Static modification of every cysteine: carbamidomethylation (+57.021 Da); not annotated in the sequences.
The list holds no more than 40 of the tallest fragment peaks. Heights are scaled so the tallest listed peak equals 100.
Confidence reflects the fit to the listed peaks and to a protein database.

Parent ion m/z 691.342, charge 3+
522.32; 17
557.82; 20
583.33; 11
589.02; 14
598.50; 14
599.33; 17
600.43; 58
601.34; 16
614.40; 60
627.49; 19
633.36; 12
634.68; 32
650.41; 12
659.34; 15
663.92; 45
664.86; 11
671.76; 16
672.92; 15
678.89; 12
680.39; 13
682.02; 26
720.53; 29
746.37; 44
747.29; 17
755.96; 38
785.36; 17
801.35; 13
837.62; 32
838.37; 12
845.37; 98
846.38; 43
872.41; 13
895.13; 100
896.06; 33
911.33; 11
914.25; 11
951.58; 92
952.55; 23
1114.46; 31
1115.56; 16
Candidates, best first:
1. GLIDYAWSHAIVSDSFYK (0.99)
PTMs: none
Molecular formula: C98H138N22O28
From protein: Carboxypeptidase (KP509_32G019800, A0A8T2QSY2)
Position in protein: 246-263
Neutral mass: 2071.004 Da
Interpreted peaks: 659.34 = y5, 746.37 = y6, 845.37 = y7, 627.49 = y11++, 720.53 = y12++, 755.96 = y13++, 837.62 = y14++, 895.13 = y15++, 951.58 = y16++, 634.68 = y16+++, 633.36 = b6, 522.32 = b9++, 1114.46 = b10, 557.82 = b10++, 614.40 = b11++, 663.92 = b12++, 801.35 = b7-H2O, 747.29 = y6 13C, 846.38 = y7 13C, 1115.56 = b10 13C

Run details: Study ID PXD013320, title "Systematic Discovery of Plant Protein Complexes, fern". Species sampled: Ceratopteris richardii. The sample: run type: fraction series; material: frond extract; extract: native extract, size exclusion chromatography. Cleaved with trypsin. MS used: Orbitrap Fusion. Fragment tolerance: 0.5 m/z.